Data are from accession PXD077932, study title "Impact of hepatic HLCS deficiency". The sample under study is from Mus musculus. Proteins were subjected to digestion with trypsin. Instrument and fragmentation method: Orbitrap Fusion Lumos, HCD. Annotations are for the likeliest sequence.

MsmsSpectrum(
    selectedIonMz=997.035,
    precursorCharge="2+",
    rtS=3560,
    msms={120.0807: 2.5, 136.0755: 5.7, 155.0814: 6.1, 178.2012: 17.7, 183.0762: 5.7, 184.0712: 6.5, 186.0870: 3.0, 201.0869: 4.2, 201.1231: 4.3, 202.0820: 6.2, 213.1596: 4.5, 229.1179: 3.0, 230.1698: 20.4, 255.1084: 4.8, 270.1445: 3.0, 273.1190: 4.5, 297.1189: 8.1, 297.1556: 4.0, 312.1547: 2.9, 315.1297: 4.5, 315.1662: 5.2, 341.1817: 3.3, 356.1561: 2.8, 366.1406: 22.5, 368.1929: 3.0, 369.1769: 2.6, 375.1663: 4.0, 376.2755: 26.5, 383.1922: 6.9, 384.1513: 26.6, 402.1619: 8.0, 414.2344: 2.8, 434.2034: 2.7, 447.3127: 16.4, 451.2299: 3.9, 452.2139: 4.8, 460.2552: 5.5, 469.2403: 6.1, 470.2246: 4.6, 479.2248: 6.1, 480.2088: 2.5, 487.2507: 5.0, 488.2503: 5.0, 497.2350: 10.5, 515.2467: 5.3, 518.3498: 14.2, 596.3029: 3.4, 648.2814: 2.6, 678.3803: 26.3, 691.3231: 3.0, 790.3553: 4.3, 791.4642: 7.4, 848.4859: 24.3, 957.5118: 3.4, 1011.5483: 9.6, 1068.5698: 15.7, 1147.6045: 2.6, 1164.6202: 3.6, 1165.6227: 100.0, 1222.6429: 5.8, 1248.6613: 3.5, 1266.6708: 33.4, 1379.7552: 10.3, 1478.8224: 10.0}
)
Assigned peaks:
ion	m/z
y1	376.2755
y2	447.3127
y3	518.3498
y4	678.3803
y5	791.4642
y6	848.4859
y7	1011.5483
y8	1068.5698
y9	1165.6227
y10	1266.6708
y11	1379.7552
y12	1478.8224
b2	201.0869
b3	315.1297
b4	402.1619
b5	515.2467
y10-H2O	1248.6613
b2-H2O	183.0762
b3-H2O	297.1189
b4-H2O	384.1513
b5-H2O	497.2350
b6-H2O	596.3029
a5	487.2507
PG internal	155.0814
NS-H2O internal	184.0712
AN internal	186.0870
SI internal	201.1231
NS internal	202.0820
IV internal	213.1596
ANS-H2O internal	255.1084
ANS internal	273.1190
NSI-H2O internal	297.1556
NSI internal	315.1662
PGYG internal	375.1663
NSIV internal	414.2344
PGYGL internal	488.2503
PGYGLC[Carbamidomethyl] internal	648.2814
imm(Y)	136.0755
cleaved tag	230.1698
Candidates:
1) EANSIVITPGYGLC[Carbamidomethyl]AAK[TMT6plex] (0.99)
Mods: carbamidomethylation on C14 and a TMT 6/10/11-plex tag on K17
Molecular formula: C85[13C]4H146N21[15N]O27S
Calculated monoisotopic mass: 1992.0553 Da
Protein: NAD(P) transhydrogenase, mitochondrial (Nnt, Q61941)
Residues: 923-939
Organism: Mus musculus
Precursor neutral mass: 1992.055 Da
Residues whose order the peaks leave open: E1-A2